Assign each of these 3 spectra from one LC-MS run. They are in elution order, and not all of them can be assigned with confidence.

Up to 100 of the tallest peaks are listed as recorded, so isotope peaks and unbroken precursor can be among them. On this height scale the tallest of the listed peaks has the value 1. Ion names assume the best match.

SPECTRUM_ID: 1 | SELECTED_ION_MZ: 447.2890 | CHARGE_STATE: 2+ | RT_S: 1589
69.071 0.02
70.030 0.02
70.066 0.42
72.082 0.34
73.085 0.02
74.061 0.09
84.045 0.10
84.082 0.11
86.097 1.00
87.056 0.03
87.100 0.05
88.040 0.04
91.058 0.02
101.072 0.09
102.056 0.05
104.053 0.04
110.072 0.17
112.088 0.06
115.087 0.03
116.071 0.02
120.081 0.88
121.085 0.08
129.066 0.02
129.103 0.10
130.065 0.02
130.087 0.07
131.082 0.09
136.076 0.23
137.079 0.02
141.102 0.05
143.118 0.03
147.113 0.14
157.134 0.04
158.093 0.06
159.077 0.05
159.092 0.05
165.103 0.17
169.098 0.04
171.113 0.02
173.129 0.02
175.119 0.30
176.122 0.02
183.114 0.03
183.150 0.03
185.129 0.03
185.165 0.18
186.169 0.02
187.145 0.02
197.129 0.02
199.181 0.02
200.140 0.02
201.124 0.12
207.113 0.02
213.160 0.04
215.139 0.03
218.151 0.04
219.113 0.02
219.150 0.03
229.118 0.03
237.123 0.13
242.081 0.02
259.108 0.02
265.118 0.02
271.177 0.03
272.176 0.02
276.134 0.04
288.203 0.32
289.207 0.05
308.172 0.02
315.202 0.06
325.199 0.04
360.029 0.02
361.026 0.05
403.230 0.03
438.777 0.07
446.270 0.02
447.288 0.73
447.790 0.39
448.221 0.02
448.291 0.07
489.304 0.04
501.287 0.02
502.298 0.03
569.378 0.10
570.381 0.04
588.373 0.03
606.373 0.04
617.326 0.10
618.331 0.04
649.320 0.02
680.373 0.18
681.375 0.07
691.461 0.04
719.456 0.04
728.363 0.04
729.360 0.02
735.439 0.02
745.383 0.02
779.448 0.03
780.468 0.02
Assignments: y(1) = 175.12; y(2) = 288.20; y(5) = 569.38; b(2) = 169.10; b(3) = 325.20; b(6) = 606.37; b(7) = 719.46; y(1)-17 = 158.09; y(2)-17 = 271.18; b(3)-17 = 308.17; a(2) = 141.10; a(7) = 691.46; precursor-17^2+ = 438.78; precursor^2+ = 447.29; imm P = 70.07; imm L/I = 86.10; imm R-17 = 112.09; imm L/I 13C = 87.10; y(1) 13C = 176.12; y(2) 13C = 289.21; precursor^2+ 13C = 447.79; precursor^2+ 13C2 = 448.29; y(5) 13C = 570.38
Suggested sequence: PARPIALR
Confidence in the match: 0.80

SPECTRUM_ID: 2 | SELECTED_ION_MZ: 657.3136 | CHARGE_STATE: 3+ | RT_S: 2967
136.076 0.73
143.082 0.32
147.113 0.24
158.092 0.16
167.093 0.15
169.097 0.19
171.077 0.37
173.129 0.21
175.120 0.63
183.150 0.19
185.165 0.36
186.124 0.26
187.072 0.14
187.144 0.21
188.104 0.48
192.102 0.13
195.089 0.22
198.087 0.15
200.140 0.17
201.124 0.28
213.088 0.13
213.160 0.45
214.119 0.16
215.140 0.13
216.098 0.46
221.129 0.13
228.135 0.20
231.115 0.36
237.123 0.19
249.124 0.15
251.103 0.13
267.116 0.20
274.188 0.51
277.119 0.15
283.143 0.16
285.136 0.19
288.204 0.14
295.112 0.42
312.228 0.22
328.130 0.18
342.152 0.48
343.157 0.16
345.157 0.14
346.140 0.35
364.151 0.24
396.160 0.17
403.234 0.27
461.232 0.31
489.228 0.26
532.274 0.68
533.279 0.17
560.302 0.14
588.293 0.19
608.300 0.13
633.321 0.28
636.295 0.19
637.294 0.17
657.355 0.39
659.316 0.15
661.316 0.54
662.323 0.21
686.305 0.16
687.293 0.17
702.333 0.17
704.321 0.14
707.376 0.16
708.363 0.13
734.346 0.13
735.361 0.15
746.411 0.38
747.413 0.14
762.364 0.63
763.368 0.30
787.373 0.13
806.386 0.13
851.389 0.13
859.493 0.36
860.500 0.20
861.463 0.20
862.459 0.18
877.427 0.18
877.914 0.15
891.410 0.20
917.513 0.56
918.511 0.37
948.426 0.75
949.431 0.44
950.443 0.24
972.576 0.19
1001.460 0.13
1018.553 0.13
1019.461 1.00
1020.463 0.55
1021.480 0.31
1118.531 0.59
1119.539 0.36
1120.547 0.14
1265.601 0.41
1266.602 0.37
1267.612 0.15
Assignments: y(1) = 175.12; y(2) = 274.19; y(3) = 403.23; y(4) = 532.27; y(5) = 661.32; y(6) = 762.36; y(7) = 891.41; y(8) = 948.43; y(9) = 1019.46; y(10) = 1118.53; y(11) = 1265.60; y(15)^2+ = 877.43; b(2) = 216.10; b(6) = 704.32; b(7) = 851.39; b(9) = 1021.48; y(1)-17 = 158.09; y(9)-18 = 1001.46; b(2)-18 = 198.09; b(3)-18 = 345.16; b(3)-17 = 346.14; b(6)-18 = 686.31; b(6)-17 = 687.29; a(2) = 188.10; internal VAG = 228.14; internal FFGH = 489.23; y(4) 13C = 533.28; y(5) 13C = 662.32; y(6) 13C = 763.37; y(8) 13C = 949.43; y(8) 13C2 = 950.44; y(9) 13C = 1020.46; y(10) 13C = 1119.54; y(10) 13C2 = 1120.55; y(11) 13C = 1266.60; y(11) 13C2 = 1267.61
Suggested sequence: NTFFGHFVAGETEEEVR isolated at M+1
Confidence in the match: 0.99
Elemental formula: C88H125N23O29
Calculated monoisotopic mass: 1967.9014 Da
Bond coverage: 12 of 16

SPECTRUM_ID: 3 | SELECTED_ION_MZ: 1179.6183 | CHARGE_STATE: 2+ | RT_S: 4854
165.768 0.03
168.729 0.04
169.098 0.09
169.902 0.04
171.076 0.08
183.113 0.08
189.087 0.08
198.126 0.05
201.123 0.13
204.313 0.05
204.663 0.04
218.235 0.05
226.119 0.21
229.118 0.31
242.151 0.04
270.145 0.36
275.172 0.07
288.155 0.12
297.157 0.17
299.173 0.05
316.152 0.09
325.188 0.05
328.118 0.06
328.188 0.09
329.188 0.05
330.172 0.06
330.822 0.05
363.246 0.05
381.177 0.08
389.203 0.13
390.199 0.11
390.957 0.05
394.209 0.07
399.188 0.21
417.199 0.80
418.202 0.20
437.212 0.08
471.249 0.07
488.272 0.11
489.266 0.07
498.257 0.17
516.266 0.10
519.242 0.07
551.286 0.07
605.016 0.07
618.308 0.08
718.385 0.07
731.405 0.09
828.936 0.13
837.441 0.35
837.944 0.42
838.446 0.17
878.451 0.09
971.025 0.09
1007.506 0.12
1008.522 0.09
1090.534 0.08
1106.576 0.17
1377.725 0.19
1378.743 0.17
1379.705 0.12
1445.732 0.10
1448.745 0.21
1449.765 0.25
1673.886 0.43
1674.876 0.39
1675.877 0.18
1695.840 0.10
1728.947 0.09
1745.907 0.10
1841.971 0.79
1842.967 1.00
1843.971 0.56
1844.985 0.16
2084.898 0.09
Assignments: y(3) = 275.17; y(4) = 390.20; y(5) = 519.24; y(6) = 618.31; y(9) = 1007.51; y(10) = 1106.58; y(13) = 1377.73; y(16) = 1673.89; y(16)^2+ = 837.44; y(18) = 1841.97; y(19)^2+ = 971.03; b(2) = 189.09; b(3) = 288.16; b(4) = 417.20; b(5) = 516.27; y(2)-17 = 201.12; y(16)-17^2+ = 828.94; b(2)-18 = 171.08; b(3)-18 = 270.15; b(4)-18 = 399.19; b(5)-18 = 498.26; a(4) = 389.20; a(5) = 488.27; internal PA = 169.10; internal PQ = 226.12; internal VE = 229.12; internal APQ = 297.16; internal SVE = 316.15; internal VEV = 328.19; internal PAPQ = 394.21; b(4) 13C = 418.20; y(16)^2+ 13C = 837.94; y(16)^2+ 13C2 = 838.45; y(16) 13C = 1674.88; y(16) 13C2 = 1675.88; y(18) 13C = 1842.97; y(18) 13C2 = 1843.97; y(18) 13C3 = 1844.99
Suggested sequence: TSVEVPAPQAGTIVEFLVEDGAK isolated at M+1
Confidence in the match: 0.99
Elemental formula: C105H169N25O36
Calculated monoisotopic mass: 2356.2162 Da
Bond coverage: 12 of 22

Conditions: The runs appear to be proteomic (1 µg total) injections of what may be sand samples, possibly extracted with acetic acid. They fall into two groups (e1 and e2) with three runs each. The digestion used trypsin. The spectra were recorded with HCD fragmentation.